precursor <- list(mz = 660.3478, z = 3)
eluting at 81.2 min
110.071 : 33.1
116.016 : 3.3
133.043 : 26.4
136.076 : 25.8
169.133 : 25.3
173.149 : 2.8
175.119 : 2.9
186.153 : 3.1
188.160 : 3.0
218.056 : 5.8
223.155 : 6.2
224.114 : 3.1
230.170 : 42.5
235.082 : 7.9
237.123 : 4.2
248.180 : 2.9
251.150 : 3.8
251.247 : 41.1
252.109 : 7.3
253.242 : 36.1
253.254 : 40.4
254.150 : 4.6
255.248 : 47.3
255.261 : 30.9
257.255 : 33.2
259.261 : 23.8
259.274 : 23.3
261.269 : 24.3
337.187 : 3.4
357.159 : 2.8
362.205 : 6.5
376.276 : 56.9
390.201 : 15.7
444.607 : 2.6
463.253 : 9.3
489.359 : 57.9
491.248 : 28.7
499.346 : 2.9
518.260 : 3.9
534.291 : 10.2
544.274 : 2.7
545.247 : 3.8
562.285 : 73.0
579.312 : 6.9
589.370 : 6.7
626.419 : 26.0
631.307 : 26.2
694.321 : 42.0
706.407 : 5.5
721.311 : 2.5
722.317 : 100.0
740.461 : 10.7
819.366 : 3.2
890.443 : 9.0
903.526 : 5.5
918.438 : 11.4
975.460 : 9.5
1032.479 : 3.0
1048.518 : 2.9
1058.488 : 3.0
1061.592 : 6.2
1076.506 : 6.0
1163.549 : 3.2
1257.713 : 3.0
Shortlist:
1. (tmt)-C(cam)TAC(cam)PVGTYNHLK(tmt), 99%
Modified residues: a TMT 6/10/11-plex tag on the N-terminus, carbamidomethylation on C1, carbamidomethylation on C4 and a TMT 6/10/11-plex tag on K13
Bonds covered: 12 of 12
Source protein: Uncharacterized protein (MGAL_10B058600, A0A8B6F3H4)
Peak labels: 722.317 (b4), 562.285 (b3), 489.359 (y2), 376.276 (y1), 230.170 (cleaved tag), 694.321 (a4), 110.071 (Imm-H), 491.248 (b2), 133.043 (Imm-C(cam)), 626.419 (y3), 136.076 (Imm-Y), 390.201 (b1), 918.438 (b6), 740.461 (y4), 534.291 (a3), 975.460 (b7), 463.253 (a2), 890.443 (a6), 252.109 (int(NH)), 362.205 (a1), 1061.592 (y7), 223.155 (int(HL-CO)), 1076.506 (b8), 903.526 (y5), 254.150 (int(PVG)), 518.260 (int(PVGTY)), 251.150 (int(HL)), 819.366 (b5), 224.114 (int(NH-CO)), 1058.488 (b8-H2O), 1257.713 (y9), 1048.518 (a8), 357.159 (int(C(cam)PV)), 544.274 (b3-H2O)

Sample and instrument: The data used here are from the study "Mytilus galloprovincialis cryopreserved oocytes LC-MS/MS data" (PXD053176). The biological source of the sample is Mytilus galloprovincialis. Experimental condition: material: oocytes; multiplexed conditions: seawater control, DMSO 1.5 M, ethylene glycol 1.5 M, each cryoprotectant with flash freezing or monitored slow freezing; fraction: 5. Enzyme used for proteolysis: trypsin. MS used: LTQ Orbitrap Elite.